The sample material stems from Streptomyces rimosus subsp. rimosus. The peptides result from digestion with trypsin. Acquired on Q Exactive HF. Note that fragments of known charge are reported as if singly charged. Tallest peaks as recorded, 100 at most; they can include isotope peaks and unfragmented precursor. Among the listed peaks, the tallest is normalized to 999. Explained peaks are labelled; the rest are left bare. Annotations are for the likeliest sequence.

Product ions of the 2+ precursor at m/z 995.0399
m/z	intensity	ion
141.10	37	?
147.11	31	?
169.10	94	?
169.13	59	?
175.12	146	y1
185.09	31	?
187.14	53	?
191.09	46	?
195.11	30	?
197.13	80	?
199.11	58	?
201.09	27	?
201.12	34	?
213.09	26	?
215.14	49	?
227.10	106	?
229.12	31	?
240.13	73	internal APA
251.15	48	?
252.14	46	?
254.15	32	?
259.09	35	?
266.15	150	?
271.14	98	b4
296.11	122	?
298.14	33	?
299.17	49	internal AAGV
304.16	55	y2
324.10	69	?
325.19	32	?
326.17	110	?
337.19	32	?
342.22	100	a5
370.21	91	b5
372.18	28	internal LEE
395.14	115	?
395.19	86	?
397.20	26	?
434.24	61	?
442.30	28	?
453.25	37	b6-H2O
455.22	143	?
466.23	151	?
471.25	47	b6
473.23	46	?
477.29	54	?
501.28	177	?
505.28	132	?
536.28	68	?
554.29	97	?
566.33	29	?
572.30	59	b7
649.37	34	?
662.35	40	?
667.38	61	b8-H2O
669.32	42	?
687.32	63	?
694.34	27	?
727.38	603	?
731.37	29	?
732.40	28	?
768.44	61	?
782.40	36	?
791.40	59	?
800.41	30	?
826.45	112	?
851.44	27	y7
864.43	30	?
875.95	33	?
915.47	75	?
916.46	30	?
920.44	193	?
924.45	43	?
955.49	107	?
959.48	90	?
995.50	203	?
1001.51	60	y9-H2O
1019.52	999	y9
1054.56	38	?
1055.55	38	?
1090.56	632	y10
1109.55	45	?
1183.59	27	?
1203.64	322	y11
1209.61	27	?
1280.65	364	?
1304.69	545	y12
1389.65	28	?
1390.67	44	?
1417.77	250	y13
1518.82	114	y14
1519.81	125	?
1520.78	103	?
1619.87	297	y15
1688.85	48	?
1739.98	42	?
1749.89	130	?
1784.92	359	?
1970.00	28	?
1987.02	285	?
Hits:
1. AAAGVTTLTLAPAGFTLEER - very strong, 99%
PTMs: none; Chemical formula: C88H145N23O29; Theoretical neutral mass: 1988.0579 Da; Mass error: +3.7 ppm; Share of listed intensity explained: 39%; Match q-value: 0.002; Organism: Streptomyces rimosus; Precursor neutral mass: 1988.065 Da; Order not fixed by the main ion series: A1-G4, P12-A13, G14-E18